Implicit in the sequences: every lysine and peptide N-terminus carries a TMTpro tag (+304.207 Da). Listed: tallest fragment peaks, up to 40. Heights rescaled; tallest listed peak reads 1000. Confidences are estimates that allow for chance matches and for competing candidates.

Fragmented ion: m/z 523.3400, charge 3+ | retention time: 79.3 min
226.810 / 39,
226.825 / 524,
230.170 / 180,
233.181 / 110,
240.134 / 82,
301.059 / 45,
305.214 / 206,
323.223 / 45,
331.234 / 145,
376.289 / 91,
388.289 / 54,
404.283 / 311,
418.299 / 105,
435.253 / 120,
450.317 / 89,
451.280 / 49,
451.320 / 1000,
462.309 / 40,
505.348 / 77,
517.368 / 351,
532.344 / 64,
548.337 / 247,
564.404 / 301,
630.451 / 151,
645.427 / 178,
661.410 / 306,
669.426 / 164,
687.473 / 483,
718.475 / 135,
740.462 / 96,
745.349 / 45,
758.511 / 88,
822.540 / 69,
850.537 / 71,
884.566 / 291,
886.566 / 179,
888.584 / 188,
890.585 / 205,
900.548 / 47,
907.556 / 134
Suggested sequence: VILGYGPIK - 99%
Modifications: only the fixed ones | Elemental formula: C63[13C]14H128N12[15N]4O17 | Intensity explained: 49% | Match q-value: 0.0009 | Protein match: Uncharacterized protein (Bd2726, Q6MJP4) | Protein positions: 302-310 | Species: Bdellovibrio bacteriovorus | Observed mass: 1566.998 Da | Order not shown by the fragments: none
Assignments:
226.810 / 39 (?),
226.825 / 524 (?),
230.170 / 180 (?),
233.181 / 110 (?),
240.134 / 82 (?),
301.059 / 45 (?),
305.214 / 206 (tag ion),
323.223 / 45 (?),
331.234 / 145 (y3^2+),
376.289 / 91 (a1),
388.289 / 54 (?),
404.283 / 311 (b1),
418.299 / 105 (?),
435.253 / 120 (?),
450.317 / 89 (?),
451.280 / 49 (?),
451.320 / 1000 (y1),
462.309 / 40 (?),
505.348 / 77 (?),
517.368 / 351 (b2),
532.344 / 64 (?),
548.337 / 247 (?),
564.404 / 301 (y2),
630.451 / 151 (b3),
645.427 / 178 (?),
661.410 / 306 (?),
669.426 / 164 (?),
687.473 / 483 (b4),
718.475 / 135 (y4),
740.462 / 96 (?),
745.349 / 45 (?),
758.511 / 88 (?),
822.540 / 69 (a5),
850.537 / 71 (b5),
884.566 / 291 (?),
886.566 / 179 (?),
888.584 / 188 (?),
890.585 / 205 (?),
900.548 / 47 (?),
907.556 / 134 (b6)

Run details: In terms of species, the sample is from Bdellovibrio bacteriovorus HD100. Sample details: strain: HD100 and K-12 MG1655; material: cell pellet; genotype: wild type; medium: Ca/HEPES buffer. The peptides result from digestion with trypsin. Data acquired on Orbitrap Fusion Lumos.